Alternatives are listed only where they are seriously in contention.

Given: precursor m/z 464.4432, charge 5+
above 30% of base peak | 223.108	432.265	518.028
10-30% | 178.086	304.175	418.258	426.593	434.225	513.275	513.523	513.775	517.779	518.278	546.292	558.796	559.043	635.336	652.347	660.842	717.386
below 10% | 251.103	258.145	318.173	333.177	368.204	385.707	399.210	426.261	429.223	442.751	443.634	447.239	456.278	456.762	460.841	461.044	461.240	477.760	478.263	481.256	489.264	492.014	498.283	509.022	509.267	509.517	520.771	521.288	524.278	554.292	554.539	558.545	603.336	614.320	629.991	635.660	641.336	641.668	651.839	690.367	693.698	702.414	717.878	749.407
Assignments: 333.177 [y3 +GEK] | 434.225 [y4 +T] | 477.760 [y8++] | 546.292 [y9++ +H] | 660.842 [y11++ +TQ] | 717.386 [y12++ +L] | 524.278 [y13+++ +H] | 251.103 [b2 +SY] | 614.320 [b10++] | 258.145 [y2-H2O] | 652.347 [y6-H2O] | 651.839 [y11-H2O++] | 223.108 [a2] | 460.841 [prec-H2O^5] | 399.210 [int. NQR] | 461.044 [prec-H2O^5 isotope] | 461.240 [prec-H2O^5 2nd isotope] | 478.263 [y8++ isotope]
First choice: SYNQRVHLTQHQRVHTGEK, 90%
Modifications: none
Formula: C98H156N36O30
Bond coverage: 8 of 18
From protein: Zinc finger protein with KRAB and SCAN domains 5 (ZKSCAN5, Q9Y2L8)
Organism: Homo sapiens
Measured neutral mass: 2317.180 Da
Residues the ladder does not order: S1-Y2, N3-V6, T9-Q10, Q12-H15, G17-K19

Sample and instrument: The biological source of the sample is Homo sapiens. Conditions of this sample: strain: U2OS; treatment: hydroxyurea; time: 24 h; extract: His10-SUMO-2 conjugate purification (denaturing). Digest: trypsin. Note that fragmentation was by HCD.